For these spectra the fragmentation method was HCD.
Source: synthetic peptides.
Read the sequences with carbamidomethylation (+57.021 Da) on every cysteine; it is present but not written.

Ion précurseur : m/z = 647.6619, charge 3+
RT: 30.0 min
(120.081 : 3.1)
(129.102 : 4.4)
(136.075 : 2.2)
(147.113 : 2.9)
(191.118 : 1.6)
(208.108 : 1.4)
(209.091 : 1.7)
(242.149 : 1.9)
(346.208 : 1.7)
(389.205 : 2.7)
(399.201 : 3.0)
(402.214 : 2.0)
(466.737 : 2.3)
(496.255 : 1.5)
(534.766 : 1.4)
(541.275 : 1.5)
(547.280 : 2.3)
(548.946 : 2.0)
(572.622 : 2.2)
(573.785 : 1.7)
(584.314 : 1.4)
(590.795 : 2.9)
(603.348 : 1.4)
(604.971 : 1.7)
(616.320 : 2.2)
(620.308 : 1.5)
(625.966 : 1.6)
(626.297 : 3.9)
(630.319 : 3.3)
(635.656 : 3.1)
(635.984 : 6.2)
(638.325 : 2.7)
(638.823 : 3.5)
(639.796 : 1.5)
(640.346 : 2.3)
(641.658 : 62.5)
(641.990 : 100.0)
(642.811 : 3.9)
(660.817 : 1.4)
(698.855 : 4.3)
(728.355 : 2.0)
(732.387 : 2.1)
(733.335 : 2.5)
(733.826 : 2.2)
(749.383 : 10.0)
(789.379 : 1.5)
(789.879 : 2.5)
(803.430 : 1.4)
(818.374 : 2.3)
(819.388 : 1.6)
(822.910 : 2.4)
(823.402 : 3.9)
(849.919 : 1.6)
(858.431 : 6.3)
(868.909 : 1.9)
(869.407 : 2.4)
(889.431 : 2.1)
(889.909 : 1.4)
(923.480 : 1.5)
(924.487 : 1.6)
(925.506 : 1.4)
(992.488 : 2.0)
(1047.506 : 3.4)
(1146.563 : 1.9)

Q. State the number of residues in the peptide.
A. 17 residues.

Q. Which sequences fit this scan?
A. QPAFTIHVDEAEKEAQK - near certain, 99%

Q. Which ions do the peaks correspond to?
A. 120.081 [F immonium] | 129.102 [y1-H2O] | 147.113 [y1] | 208.108 [b2-H2O] | 209.091 [b2-NH3] | 346.208 [y3] | 389.205 [b7-H2O 2+] | 402.214 [y7 2+] | 466.737 [y8 2+] | 496.255 [b9-H2O 2+] | 548.946 [y14 3+] | 572.622 [y15 3+] | 573.785 [y10 2+] | 603.348 [y5] | 604.971 [y16 3+] | 640.346 [b6-H2O] | 641.658 [prec-H2O 3+] | 641.990 [prec-NH3 3+] | 660.817 [b12-H2O 2+] | 698.855 [y12 2+] | 732.387 [y6] | 749.383 [y13 2+] | 789.379 [b14-H2O 2+] | 789.879 [b14-NH3 2+] | 803.430 [y7] | 822.910 [y14 2+] | 849.919 [y15-NH3 2+] | 858.431 [y15 2+] | 889.431 [b16-NH3 2+] | 992.488 [b9-NH3] | 1146.563 [y10]